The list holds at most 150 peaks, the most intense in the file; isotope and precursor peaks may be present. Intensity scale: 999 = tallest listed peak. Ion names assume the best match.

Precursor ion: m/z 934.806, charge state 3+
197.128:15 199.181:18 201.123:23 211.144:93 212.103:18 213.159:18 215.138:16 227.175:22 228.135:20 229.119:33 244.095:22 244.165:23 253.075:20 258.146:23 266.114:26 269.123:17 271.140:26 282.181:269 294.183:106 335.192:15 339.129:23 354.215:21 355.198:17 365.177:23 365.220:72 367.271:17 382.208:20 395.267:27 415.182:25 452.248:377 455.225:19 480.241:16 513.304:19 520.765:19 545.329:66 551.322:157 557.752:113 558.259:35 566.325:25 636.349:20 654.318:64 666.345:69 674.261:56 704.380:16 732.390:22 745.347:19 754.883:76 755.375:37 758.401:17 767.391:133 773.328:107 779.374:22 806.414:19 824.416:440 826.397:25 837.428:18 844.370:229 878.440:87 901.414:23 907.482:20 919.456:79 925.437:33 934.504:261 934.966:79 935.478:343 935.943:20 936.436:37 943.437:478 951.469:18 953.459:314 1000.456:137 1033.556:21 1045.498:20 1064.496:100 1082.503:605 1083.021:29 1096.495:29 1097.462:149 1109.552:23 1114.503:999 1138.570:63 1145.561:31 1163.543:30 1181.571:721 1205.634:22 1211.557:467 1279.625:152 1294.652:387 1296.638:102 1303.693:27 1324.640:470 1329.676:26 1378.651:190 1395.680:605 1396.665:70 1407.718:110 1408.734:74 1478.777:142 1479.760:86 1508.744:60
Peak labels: y2 294.183; y3 365.220; y4 452.248; y5 551.322; y6 666.345; y7 767.391; y8 824.416; y9 953.459; y10 1082.503; y11 1181.571; y12 1294.652; y13 1407.718; y13++ 704.380; y14 1478.777; b6 674.261; b7 773.328; b8 844.370; b9 943.437; b10 1000.456; b11 1114.503; b11++ 557.752; b12 1211.557; b13 1324.640; b14 1395.680; b15 1508.744; b15++ 754.883; y8-H2O 806.414; y9-NH3 936.436; y10-H2O 1064.496; y11-H2O 1163.543; b9-H2O 925.437; b11-H2O 1096.495; b11-NH3 1097.462; b13-NH3++ 654.318; b14-NH3 1378.651; a13 1296.638; int. IL-CO 199.181; int. VE-CO 201.123; int. PI 211.144; int. NP 212.103; int. LV 213.159; int. IL 227.175; int. AVG 228.135; int. VE 229.119; int. EK 258.146; int. GNP 269.123; int. VGN 271.140; int. PIA 282.181; int. GNPI 382.208; int. PIAI 395.267; int. VEEG 415.182
Top candidate: ES(fo)GEKDVAVGNPIAILVEEGTDVSAFK
Conf.: tentative, 55%
Next best: (fo)-ESGEKDVAVGNPIAILVEEGTDVSAFK (speculative, 10%)

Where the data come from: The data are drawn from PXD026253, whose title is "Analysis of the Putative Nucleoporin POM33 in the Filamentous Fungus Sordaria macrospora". The sample derives from Sordaria macrospora. Sample conditions: material: mycelium; medium: biomalt maize medium (BMM), liquid; time: 3 days growth; extract: anti-TagRFP-T pulldown, in-gel tryptic digest. The enzyme used for digestion was trypsin. The peptides were measured on Q Exactive HF. These are deconvoluted peaks, so an ion of higher charge, the precursor included, can appear at its 1+ m/z.